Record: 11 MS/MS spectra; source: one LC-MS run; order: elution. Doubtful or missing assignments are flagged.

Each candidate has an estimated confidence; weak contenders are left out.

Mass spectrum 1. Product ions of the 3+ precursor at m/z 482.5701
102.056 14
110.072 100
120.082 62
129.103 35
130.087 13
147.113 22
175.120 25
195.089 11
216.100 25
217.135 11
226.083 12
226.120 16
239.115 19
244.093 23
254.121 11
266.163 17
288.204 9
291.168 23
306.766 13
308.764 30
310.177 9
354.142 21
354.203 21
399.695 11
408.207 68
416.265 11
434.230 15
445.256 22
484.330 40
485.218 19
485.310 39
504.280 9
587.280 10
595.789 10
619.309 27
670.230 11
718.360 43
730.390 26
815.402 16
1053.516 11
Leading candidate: PSAHNAEEGHQLR (prob. 85%)
Formula: C59H92N22O21
Source protein: Dip5p (DIP5, A0A1D8PCR4)
Stretches of unproven order: P1-A3, A6-H10
Identified fragments: 175.120 y1; 288.204 y2; 416.265 y3; 1053.516 y9; 595.789 y10^2; 254.121 b5^2; 587.280 y10-NH3^2; 102.056 immonium E; 110.072 immonium H

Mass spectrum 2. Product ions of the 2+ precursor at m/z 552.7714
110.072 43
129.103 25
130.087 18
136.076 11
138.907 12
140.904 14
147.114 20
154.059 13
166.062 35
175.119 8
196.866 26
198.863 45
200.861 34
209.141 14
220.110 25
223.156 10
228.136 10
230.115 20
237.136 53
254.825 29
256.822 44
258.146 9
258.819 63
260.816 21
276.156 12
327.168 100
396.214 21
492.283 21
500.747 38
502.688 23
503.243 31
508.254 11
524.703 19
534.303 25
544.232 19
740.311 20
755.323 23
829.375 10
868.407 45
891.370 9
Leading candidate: VHIQAEEEK with a sodium ion in place of a proton (+21.982 Da); the site is not settled (prob. 90%)
Source protein: Acetyl-CoA carboxylase (ACC1, A0A1D8PRR7)
Identified fragments: 147.114 y1; 276.156 y2; 755.323 y6; 868.407 y7; 237.136 b2; 129.103 y1-H2O; 130.087 y1-NH3; 258.146 y2-H2O; 209.141 a2; 110.072 immonium H

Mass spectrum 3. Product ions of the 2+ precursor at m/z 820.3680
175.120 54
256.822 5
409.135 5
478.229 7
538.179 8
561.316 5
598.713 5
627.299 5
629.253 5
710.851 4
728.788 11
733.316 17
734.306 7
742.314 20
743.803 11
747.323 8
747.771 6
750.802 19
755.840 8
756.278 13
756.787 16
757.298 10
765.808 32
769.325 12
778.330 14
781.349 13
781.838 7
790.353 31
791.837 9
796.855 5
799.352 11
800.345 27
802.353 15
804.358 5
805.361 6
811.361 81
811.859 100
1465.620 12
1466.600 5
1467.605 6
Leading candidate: no peptide assigned

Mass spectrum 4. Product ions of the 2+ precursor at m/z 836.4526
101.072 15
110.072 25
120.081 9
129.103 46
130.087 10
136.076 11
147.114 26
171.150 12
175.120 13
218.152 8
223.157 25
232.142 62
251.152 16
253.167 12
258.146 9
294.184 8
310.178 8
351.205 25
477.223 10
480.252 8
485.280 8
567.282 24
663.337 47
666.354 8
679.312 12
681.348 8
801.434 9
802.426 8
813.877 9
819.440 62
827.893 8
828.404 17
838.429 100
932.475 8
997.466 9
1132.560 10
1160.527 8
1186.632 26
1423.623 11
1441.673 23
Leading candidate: EGLVDELNRIEKEK (prob. 25%) or IKQDLSHVEFIEGR via the M+1 peak (prob. 15%) or IKQDPSISEVYVHR via the M+1 peak (prob. 10%)
Identified fragments (first sequence): 147.114 y1; 129.103 y1-H2O; 130.087 y1-NH3; 258.146 y2-H2O

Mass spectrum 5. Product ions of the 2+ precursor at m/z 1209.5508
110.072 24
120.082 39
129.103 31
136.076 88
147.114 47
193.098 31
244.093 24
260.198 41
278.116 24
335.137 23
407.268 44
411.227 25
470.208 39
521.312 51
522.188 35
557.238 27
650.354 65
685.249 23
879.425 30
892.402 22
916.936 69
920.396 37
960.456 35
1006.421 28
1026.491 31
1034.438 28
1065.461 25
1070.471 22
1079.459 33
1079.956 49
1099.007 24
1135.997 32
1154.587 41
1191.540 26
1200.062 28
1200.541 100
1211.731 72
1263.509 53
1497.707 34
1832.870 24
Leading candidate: GYGGYSPTHNNDKFNDENFIK via the M+1 peak (prob. 99%)
Formula: C107H149N29O36
Source protein: Peptidyl-prolyl cis-trans isomerase (CPR3, Q5ALM6)
Stretches of unproven order: G1-Y2, P7-H9, N11-D12, N15-D16
Identified fragments: 147.114 y1; 260.198 y2; 407.268 y3; 521.312 y4; 650.354 y5; 879.425 y7; 1026.491 y8; 1154.587 y9; 1497.707 y12; 1832.870 y15; 916.936 y15^2; 960.456 y16^2; 1099.007 y19^2; 278.116 b3; 335.137 b4; 920.396 b9; 1034.438 b10; 1263.509 b12; 1079.459 b19^2; 1135.997 b20^2; 129.103 y1-H2O; 193.098 a2; 892.402 a9; 1200.541 prec-NH3^2; 244.093 int. EN; 110.072 immonium H; 120.082 immonium F; 136.076 immonium Y; 1079.956 b19^2 isotope

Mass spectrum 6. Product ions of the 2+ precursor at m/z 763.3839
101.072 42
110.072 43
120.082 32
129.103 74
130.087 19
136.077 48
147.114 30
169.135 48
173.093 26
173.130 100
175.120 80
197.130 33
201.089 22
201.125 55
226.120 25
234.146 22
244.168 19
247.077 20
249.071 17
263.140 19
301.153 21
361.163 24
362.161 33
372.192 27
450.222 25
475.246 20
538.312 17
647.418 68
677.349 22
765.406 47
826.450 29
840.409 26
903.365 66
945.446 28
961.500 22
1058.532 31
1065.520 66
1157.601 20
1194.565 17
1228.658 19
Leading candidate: SIAEYNAVNITDSK via the M+1 peak (prob. 90%)
Formula: C65H105N17O25
Source protein: Enoyl-CoA hydratase (CAALFM_C306730WA, Q5ADL1)
Stretches of unproven order: S1-I2, A3-Y5, N6-V8, N9-I10, T11-D12
Identified fragments: 147.114 y1; 234.146 y2; 450.222 y4; 677.349 y6; 961.500 y9; 201.125 b2; 129.103 y1-H2O; 130.087 y1-NH3; 173.130 a2; 244.168 a3; 136.077 immonium Y

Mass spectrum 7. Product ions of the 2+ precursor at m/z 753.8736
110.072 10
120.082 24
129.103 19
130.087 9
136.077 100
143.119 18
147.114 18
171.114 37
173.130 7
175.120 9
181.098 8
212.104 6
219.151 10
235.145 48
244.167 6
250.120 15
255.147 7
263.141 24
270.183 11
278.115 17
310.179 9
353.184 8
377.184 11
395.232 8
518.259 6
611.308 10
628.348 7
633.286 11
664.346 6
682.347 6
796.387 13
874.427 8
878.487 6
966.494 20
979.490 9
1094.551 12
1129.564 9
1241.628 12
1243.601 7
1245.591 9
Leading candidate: VYNYGINASEFTK via the M+1 peak (prob. 99%)
Formula: C69H100N16O22
Source protein: Peroxisomal membrane protein PEX13 (PEX13, A0A1D8PTW0)
Stretches of unproven order: V1-Y2, G5-I6, S9-E10, F11-T12
Identified fragments: 147.114 y1; 395.232 y3; 611.308 y5; 682.347 y6; 796.387 y7; 966.494 y9; 1129.564 y10; 1243.601 y11; 263.141 b2; 377.184 b3; 129.103 y1-H2O; 130.087 y1-NH3; 235.145 a2; 143.119 int. GI-CO; 171.114 int. GI; 250.120 int. YN-CO; 278.115 int. YN; 120.082 immonium F; 136.077 immonium Y

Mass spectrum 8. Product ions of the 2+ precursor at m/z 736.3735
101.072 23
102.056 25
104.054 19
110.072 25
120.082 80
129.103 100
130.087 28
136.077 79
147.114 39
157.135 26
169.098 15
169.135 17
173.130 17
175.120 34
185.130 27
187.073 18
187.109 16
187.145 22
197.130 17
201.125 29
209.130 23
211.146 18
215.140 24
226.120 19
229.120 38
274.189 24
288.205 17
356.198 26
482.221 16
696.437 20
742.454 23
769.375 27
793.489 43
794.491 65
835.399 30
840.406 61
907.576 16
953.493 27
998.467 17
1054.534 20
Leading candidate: LDSTTIASSLFC(cam)R via the M+1 peak (prob. 99%)
Formula: C62H103N17O22S
Source protein: Globin domain-containing protein (CAALFM_C103870CA, A0A1D8PD58)
Stretches of unproven order: L1-D2, S3-T4, S8-L10, F11-C12
Identified fragments: 175.120 y1; 482.221 y3; 769.375 y6; 840.406 y7; 953.493 y8; 1054.534 y9; 229.120 b2; 201.125 a2; 120.082 immonium F

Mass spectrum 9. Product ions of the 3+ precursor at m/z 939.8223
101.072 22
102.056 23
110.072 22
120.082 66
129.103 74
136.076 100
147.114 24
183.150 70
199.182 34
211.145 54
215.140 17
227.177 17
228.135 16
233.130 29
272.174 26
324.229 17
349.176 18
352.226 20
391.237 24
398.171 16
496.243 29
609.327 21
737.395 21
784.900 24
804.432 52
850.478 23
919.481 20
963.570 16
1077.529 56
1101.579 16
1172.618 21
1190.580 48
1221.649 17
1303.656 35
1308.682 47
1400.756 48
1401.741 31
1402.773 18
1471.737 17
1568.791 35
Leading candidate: LINEDFNSEQILPILGSEPTNTPFK via the M+1 peak (prob. 85%)
Formula: C127H198N30O42
Source protein: Phosphatidyl synthase (CAALFM_C105160CA, A0A1D8PDH0)
Stretches of unproven order: N3-L12, P13-L15, G16-E18, P19-T22, P23-F24
Identified fragments: 147.114 y1; 391.237 y3; 804.432 y7; 1077.529 y10; 1400.756 y13; 227.177 b2; 129.103 y1-H2O; 199.182 a2; 324.229 int. ILP; 101.072 immonium Q; 102.056 immonium E; 120.082 immonium F

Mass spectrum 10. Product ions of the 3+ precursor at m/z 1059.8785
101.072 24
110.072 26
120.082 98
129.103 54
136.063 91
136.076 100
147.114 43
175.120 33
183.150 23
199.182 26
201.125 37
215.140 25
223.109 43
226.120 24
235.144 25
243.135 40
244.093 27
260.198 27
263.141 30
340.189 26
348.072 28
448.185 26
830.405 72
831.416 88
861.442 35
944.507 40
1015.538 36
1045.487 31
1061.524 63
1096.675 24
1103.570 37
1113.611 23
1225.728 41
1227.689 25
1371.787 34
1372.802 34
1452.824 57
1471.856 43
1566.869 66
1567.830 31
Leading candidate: LLEDSTNYVLENIDLNNLELSQEAWIK via the M+1 peak (prob. 55%)
Identified fragments: 147.114 y1; 260.198 y2; 861.442 y7; 1103.570 y9; 129.103 y1-H2O; 199.182 a2; 101.072 immonium Q; 136.076 immonium Y

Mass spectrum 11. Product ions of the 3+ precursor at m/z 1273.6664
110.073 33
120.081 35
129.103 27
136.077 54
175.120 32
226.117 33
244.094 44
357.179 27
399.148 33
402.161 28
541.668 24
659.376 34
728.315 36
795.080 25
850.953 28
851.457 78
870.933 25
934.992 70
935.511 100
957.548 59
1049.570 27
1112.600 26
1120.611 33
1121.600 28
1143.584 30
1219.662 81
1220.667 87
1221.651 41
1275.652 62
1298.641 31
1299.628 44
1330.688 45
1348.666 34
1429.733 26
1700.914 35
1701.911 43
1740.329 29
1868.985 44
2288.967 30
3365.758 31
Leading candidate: DIQVLVYGAGSAGLGIADQITNHLVSHGATEEQARAR via the M+1 peak (prob. 50%)
Identified fragments: 175.120 y1; 357.179 b3; 1700.914 b18; 1429.733 b29^2; 1143.584 y21-H2O^2; 110.073 immonium H; 136.077 immonium Y; 1701.911 b18 isotope

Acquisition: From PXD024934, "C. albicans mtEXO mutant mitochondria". The sample is from Candida albicans. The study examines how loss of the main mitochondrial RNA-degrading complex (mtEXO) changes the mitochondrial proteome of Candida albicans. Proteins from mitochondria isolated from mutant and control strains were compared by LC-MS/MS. Isolated mitochondria; filter-aided sample preparation with trypsin digestion on 30 kDa spin filters; LC-MS/MS on an LTQ Orbitrap Elite. Sample conditions: material: isolated mitochondria; extract: FASP trypsin digest. Protein cleavage by trypsin. How were the spectra acquired? On LTQ Orbitrap Elite, using HCD.